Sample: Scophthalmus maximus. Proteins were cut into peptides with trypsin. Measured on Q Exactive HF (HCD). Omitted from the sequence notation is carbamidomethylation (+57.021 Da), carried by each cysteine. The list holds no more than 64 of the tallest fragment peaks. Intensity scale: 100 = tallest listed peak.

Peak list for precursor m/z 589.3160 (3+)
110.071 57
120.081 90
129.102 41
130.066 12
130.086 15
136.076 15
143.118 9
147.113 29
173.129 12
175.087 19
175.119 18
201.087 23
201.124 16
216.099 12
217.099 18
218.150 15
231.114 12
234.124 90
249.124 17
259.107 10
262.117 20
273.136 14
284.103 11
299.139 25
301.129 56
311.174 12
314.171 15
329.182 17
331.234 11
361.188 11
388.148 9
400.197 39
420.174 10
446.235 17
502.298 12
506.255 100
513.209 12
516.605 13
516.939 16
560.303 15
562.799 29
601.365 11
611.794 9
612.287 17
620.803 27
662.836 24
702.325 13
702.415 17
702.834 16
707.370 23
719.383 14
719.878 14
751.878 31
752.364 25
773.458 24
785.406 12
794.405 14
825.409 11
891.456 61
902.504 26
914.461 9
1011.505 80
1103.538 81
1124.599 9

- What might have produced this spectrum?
  LSQLAELPETHQMLR - near certain

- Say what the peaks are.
  506.255 (y8 2+) | 1011.505 (y8) | 110.071 (Imm-H) | 562.799 (y9 2+) | 662.836 (y11 2+) | 175.119 (y1) | 329.182 (b3) | 201.124 (b2) | 314.171 (int(LAE)) | 719.383 (y12 2+) | 311.174 (b3-H2O) | 785.406 (y6) | 173.129 (a2) | 914.461 (y7) | 1124.599 (y9)

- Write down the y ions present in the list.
  y1, y6, y7, y8, y9, y11 and y12.

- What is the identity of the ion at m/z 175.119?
  For m/z 175.119, the assignment is y1: the last residue (R), charge 1+.

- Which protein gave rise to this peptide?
  Short-chain specific acyl-CoA dehydrogenase, mitochondrial (acads, A0A8D3AAD3), residues 48 to 62 (not unique: other genes encoding it, 1).